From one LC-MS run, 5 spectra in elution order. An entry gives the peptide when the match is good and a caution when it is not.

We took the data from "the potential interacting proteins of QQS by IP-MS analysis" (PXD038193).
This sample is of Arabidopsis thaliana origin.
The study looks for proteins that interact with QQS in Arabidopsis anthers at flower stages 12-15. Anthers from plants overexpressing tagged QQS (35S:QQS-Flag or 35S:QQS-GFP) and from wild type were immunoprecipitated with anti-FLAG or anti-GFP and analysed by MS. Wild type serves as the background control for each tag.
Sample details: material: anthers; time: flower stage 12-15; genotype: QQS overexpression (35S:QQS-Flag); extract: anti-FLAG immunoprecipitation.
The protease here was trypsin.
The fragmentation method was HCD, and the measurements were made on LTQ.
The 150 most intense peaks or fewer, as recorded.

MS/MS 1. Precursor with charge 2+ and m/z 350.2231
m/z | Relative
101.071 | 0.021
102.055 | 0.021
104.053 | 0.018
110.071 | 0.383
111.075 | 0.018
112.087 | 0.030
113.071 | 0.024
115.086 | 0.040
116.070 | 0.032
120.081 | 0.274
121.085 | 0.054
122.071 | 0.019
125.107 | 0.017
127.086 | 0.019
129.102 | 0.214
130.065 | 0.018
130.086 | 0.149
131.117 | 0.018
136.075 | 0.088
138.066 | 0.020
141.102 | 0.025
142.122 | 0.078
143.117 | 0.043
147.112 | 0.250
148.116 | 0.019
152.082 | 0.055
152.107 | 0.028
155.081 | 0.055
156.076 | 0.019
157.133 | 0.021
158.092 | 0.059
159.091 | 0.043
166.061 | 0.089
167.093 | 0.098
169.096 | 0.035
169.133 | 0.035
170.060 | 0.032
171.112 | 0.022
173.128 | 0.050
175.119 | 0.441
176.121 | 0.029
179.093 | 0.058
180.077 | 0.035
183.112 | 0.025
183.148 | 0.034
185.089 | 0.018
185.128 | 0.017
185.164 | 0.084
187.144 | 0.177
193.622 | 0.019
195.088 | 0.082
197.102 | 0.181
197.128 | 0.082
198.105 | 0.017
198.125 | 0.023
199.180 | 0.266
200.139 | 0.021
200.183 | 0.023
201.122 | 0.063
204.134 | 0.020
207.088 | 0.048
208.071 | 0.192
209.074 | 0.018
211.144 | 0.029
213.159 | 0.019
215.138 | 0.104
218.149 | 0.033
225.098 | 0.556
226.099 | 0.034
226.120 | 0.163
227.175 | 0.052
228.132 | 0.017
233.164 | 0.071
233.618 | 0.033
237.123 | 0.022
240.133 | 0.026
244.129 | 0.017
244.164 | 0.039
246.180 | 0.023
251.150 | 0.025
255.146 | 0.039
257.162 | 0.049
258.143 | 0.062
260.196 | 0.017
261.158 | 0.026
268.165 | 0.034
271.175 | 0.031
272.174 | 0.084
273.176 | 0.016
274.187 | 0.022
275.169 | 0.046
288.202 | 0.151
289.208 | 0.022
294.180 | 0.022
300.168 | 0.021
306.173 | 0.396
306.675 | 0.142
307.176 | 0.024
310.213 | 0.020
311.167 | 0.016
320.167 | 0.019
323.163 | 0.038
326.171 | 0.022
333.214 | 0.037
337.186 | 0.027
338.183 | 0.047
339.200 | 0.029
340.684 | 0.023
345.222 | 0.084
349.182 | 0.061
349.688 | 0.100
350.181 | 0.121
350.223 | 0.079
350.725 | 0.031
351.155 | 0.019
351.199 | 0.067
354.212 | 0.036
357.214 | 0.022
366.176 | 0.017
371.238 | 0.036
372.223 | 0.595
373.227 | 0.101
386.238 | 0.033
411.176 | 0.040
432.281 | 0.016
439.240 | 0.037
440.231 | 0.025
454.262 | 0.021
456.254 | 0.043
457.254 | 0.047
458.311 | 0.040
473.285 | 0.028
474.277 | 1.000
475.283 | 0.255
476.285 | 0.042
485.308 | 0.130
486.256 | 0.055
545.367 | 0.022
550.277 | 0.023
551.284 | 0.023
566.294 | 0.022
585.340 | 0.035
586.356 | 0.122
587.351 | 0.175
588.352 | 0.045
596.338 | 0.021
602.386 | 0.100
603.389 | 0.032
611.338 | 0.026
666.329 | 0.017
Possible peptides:
* LGPVVSK | 0.30
* PGLVSVK | 0.25
* anything else | 0.45
Another sequence also explains some of the peaks.
Fragment ions under the best match:
m/z 129.102: y1-H2O
m/z 130.086: y1-NH3
m/z 143.117: a2
m/z 147.112: y1
m/z 148.116: y1 13C
m/z 171.112: b2
m/z 268.165: b3
m/z 333.214: y3
m/z 350.223: prec++
m/z 350.725: prec++ 13C
m/z 432.281: y4
m/z 586.356: y6

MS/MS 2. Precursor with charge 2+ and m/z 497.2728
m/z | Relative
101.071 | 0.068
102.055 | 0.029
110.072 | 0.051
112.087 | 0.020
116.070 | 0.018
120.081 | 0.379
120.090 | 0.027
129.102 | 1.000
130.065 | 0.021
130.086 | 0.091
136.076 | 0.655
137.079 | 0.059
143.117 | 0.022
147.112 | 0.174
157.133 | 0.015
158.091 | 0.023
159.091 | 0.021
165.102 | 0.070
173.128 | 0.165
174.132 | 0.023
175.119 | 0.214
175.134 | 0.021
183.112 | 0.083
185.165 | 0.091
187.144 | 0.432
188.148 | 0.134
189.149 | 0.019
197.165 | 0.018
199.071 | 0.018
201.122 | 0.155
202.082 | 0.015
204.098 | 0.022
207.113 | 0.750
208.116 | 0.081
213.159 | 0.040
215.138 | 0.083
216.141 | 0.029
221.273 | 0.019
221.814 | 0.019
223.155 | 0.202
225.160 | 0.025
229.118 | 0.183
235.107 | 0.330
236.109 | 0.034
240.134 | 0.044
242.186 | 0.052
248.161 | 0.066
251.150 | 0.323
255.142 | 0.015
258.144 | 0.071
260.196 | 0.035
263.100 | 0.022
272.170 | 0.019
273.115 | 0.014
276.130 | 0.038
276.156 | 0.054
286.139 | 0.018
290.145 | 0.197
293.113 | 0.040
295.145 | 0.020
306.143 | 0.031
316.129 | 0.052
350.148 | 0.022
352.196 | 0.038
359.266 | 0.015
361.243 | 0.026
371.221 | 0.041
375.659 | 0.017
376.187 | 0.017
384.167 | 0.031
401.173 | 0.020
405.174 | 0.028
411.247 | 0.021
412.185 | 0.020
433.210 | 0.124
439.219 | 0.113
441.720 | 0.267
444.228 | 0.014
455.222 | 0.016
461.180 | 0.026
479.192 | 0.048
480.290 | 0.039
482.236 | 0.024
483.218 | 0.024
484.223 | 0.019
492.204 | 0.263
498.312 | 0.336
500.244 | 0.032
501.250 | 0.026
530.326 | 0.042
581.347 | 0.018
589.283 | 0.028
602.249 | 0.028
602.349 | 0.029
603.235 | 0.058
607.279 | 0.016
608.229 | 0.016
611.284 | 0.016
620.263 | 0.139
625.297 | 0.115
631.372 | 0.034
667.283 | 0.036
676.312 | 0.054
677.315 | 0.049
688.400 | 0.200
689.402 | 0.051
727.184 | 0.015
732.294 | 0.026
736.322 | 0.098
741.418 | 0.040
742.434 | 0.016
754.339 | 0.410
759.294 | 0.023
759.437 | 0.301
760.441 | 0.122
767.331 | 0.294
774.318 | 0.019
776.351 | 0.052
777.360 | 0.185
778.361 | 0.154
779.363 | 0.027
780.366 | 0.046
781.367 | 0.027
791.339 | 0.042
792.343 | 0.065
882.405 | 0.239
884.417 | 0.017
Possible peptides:
* AYAGTGNVLK | 0.99
Modified residues: none
Formula: C44H72N12O14
Bonds covered: 7 of 9
Fragment ions:
m/z 129.102: y1-H2O
m/z 130.086: y1-NH3
m/z 136.076: imm Y
m/z 137.079: imm Y 13C
m/z 147.112: y1
m/z 207.113: a2
m/z 208.116: a2 13C
m/z 235.107: b2
m/z 236.109: b2 13C
m/z 242.186: y2-H2O
m/z 260.196: y2
m/z 306.143: b3
m/z 359.266: y3
m/z 371.221: y8-H2O++
m/z 530.326: y5
m/z 631.372: y6
m/z 688.400: y7
m/z 689.402: y7 13C
m/z 741.418: y8-H2O
m/z 759.437: y8
m/z 760.441: y8 13C

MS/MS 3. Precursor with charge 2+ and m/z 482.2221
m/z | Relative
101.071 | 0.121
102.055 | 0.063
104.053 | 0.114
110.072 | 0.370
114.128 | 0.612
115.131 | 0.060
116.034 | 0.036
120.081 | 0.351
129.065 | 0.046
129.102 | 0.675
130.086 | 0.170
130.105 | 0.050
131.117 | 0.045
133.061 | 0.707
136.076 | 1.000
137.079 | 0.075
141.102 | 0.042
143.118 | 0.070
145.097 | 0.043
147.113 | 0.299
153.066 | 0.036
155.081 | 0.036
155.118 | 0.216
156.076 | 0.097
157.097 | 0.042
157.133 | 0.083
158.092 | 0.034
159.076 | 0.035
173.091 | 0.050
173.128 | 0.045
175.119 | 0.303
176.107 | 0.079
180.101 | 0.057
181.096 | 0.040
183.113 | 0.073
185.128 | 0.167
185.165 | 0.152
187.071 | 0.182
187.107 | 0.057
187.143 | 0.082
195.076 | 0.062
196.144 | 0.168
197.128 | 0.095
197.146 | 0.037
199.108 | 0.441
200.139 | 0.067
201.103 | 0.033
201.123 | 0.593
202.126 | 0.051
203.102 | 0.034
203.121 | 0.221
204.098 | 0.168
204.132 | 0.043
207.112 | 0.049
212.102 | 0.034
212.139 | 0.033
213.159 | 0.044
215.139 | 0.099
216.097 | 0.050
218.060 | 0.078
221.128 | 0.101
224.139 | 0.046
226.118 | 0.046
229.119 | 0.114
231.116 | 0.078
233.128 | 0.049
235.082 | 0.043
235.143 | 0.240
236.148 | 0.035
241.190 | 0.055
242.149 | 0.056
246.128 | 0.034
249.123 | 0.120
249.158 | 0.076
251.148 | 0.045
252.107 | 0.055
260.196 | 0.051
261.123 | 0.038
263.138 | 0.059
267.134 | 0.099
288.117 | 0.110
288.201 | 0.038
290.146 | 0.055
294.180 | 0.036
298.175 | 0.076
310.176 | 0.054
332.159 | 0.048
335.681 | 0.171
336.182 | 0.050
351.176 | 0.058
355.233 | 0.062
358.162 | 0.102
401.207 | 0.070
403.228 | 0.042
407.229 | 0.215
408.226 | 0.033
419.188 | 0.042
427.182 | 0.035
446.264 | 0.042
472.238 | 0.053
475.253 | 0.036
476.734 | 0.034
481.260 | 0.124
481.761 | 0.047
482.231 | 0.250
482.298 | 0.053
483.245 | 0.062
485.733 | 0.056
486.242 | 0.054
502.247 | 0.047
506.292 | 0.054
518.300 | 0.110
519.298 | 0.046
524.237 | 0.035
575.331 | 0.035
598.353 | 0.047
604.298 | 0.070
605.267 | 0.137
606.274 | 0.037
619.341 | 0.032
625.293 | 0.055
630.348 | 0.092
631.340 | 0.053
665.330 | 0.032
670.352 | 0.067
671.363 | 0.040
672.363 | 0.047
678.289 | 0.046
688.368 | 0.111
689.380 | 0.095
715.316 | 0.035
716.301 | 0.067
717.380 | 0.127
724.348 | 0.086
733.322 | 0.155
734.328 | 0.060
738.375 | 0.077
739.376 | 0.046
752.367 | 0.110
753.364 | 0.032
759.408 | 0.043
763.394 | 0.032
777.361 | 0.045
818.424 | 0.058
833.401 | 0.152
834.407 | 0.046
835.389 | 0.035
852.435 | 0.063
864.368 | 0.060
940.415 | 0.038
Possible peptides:
* VMQWEDR | 0.75
* anything else | 0.25
Fragment ions:
m/z 101.071: imm Q
m/z 102.055: imm E
m/z 104.053: imm M
m/z 158.092: y1-NH3
m/z 175.119: y1
m/z 203.121: a2
m/z 231.116: b2
m/z 290.146: y2
m/z 358.162: y5-H2O++
m/z 419.188: y3
m/z 605.267: y4
m/z 606.274: y4 13C
m/z 715.316: y5-H2O
m/z 716.301: y5-NH3
m/z 733.322: y5
m/z 734.328: y5 13C
m/z 864.368: y6

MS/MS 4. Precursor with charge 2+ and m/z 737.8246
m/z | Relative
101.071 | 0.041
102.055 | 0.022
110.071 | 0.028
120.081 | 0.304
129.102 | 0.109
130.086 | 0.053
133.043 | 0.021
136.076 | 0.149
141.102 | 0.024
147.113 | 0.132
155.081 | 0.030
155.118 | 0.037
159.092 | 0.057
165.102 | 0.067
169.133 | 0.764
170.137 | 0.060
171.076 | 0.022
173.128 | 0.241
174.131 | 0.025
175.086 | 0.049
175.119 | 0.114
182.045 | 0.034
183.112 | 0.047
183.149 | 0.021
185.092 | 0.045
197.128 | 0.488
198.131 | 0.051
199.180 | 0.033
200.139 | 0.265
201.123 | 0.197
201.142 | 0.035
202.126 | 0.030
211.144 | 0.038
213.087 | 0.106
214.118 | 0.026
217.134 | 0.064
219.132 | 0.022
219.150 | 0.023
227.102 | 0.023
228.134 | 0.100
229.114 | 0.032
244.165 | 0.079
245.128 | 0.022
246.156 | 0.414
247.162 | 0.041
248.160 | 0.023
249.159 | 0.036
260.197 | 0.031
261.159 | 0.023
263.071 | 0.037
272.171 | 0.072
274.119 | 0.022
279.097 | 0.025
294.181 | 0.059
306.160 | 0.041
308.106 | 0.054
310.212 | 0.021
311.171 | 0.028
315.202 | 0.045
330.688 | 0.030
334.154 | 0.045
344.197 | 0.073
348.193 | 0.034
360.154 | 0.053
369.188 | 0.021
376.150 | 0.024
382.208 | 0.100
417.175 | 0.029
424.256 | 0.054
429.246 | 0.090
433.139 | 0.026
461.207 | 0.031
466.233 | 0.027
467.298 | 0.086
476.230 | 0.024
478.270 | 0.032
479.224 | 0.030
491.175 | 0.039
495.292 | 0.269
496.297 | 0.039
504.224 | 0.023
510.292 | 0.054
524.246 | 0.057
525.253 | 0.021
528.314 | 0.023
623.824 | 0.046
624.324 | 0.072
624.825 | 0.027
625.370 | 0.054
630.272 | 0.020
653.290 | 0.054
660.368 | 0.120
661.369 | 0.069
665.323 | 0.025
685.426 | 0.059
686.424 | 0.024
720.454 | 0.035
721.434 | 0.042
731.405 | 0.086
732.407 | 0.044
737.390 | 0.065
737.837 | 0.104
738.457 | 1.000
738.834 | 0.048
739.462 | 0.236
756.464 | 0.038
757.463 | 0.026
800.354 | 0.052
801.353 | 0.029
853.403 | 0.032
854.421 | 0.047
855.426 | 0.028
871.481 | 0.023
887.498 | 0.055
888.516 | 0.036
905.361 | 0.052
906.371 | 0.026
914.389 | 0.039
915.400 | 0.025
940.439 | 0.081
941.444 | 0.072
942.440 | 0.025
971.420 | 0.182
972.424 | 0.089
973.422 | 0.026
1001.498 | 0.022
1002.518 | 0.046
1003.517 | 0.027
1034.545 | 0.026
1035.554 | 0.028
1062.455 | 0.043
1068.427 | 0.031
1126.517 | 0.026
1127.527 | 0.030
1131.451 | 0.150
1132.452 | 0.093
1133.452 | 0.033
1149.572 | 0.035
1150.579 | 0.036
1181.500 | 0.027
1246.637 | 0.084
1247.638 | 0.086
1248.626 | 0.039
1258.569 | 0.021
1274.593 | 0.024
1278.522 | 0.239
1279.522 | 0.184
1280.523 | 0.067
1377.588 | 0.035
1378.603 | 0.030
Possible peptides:
* PVFC[Carbamidomethyl]GNFEYDAR | 0.99
Modified residues: carbamidomethylation on C4
Formula: C66H91N17O20S
Bonds covered: 9 of 11
Fragment ions:
m/z 102.055: imm E
m/z 120.081: imm F
m/z 133.043: imm C(cam)
m/z 136.076: imm Y
m/z 169.133: a2
m/z 170.137: a2 13C
m/z 175.119: y1
m/z 197.128: b2
m/z 198.131: b2 13C
m/z 246.156: y2
m/z 247.162: y2 13C
m/z 344.197: b3
m/z 476.230: a4
m/z 504.224: b4
m/z 524.246: y4
m/z 525.253: y4 13C
m/z 653.290: y5
m/z 800.354: y6
m/z 801.353: y6 13C
m/z 971.420: y8
m/z 972.424: y8 13C
m/z 973.422: y8 13C2
m/z 1131.451: y9
m/z 1132.452: y9 13C
m/z 1133.452: y9 13C2
m/z 1278.522: y10
m/z 1279.522: y10 13C
m/z 1280.523: y10 13C2
m/z 1377.588: y11

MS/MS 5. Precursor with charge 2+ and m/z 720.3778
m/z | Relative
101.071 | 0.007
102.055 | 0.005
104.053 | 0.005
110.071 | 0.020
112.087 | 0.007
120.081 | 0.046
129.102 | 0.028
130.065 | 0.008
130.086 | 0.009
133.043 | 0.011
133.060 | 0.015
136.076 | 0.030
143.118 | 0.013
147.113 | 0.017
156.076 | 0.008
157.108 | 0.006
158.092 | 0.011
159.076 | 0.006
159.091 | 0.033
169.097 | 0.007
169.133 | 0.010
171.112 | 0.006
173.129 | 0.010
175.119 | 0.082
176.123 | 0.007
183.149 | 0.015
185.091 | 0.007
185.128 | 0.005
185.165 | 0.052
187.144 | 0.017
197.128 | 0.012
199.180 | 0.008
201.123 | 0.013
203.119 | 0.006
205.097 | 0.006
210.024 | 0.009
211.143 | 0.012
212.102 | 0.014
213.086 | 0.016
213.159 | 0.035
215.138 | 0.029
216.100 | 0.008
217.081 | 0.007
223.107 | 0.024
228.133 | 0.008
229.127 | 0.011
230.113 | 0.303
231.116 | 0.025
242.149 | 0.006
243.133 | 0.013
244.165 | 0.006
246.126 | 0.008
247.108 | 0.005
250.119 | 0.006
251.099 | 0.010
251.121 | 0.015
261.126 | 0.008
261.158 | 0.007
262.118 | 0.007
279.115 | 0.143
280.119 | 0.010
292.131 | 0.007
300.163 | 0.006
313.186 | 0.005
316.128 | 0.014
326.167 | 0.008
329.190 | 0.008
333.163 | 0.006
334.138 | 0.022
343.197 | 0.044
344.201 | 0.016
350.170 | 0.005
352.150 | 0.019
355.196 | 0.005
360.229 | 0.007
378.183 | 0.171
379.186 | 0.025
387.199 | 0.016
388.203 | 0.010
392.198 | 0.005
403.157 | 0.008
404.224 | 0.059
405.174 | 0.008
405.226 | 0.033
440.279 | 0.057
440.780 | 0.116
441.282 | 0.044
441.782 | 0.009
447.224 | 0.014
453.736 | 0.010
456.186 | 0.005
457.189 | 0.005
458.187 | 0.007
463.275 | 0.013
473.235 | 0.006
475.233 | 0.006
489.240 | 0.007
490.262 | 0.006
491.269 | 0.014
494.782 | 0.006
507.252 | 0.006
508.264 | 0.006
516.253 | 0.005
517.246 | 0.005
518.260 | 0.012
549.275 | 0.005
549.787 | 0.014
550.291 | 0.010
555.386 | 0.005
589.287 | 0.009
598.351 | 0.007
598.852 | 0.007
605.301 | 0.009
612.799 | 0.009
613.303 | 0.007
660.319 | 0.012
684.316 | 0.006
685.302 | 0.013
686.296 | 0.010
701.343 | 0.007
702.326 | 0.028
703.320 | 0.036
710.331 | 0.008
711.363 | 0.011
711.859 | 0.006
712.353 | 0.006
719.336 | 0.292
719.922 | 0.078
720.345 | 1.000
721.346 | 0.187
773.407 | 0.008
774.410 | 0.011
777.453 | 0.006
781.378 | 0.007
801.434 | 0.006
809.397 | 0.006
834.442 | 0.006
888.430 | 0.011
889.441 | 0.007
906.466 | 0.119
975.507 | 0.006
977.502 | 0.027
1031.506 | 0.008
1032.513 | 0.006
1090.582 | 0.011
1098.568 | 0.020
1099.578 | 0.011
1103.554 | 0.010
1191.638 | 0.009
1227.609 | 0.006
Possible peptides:
* LVEPLDIANYHR | 0.50
* anything else | 0.50
Fragment ions:
m/z 102.055: imm E
m/z 110.071: imm H
m/z 112.087: imm R-NH3
m/z 136.076: imm Y
m/z 157.108: y1-H2O
m/z 158.092: y1-NH3
m/z 175.119: y1
m/z 176.123: y1 13C
m/z 185.165: a2
m/z 213.159: b2
m/z 549.787: y9++
m/z 550.291: y9++ 13C
m/z 589.287: y4
m/z 605.301: y10-H2O++
m/z 660.319: y5
m/z 773.407: y6
m/z 888.430: y7
m/z 889.441: y7 13C
m/z 1098.568: y9
m/z 1099.578: y9 13C
m/z 1227.609: y10